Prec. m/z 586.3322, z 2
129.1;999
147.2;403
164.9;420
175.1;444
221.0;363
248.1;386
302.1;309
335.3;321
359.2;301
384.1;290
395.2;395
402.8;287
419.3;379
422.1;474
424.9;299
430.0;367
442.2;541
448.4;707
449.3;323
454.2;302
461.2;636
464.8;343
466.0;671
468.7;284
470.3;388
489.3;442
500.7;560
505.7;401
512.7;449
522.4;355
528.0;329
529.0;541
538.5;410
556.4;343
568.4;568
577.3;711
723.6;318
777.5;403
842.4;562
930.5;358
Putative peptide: KLGHLNNFTK [near certain]
PTMs: none
Chemical formula: C53H86N16O14
Monoisotopic mass: 1170.6509 Da
Error: -0.9 ppm
Matched intensity: 29%
Species: Homo sapiens
Peaks accounted for:
m/z 129.1: y1-H2O
m/z 147.2: y1
m/z 248.1: y2
m/z 395.2: y3
m/z 419.3: b4-NH3
m/z 466.0: y8^2
m/z 522.4: y9^2
m/z 577.3: p-H2O^2
m/z 777.5: b7
m/z 930.5: y8

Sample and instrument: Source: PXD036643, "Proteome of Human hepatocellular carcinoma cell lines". Sample species: Homo sapiens. Cells lysed in T-PER with sonication, FASP trypsin digestion, high-pH reversed-phase tip fractionation into six fractions; nanoLC C18 80-min gradient on Orbitrap Fusion Lumos, DDA with HCD and ion-trap MS2. Conditions of this sample: run type: fraction series; strain: HCCLM3; material: cultured cells; health: hepatocellular carcinoma; medium: DMEM with 10% fetal bovine serum; extract: whole-cell lysate tryptic peptides, high-pH reversed-phase fractionated; fraction: 6. The protein sample was treated with trypsin for digestion. Peptides were fragmented with HCD. Fragments were measured at unit resolution, so match them within 0.5 m/z.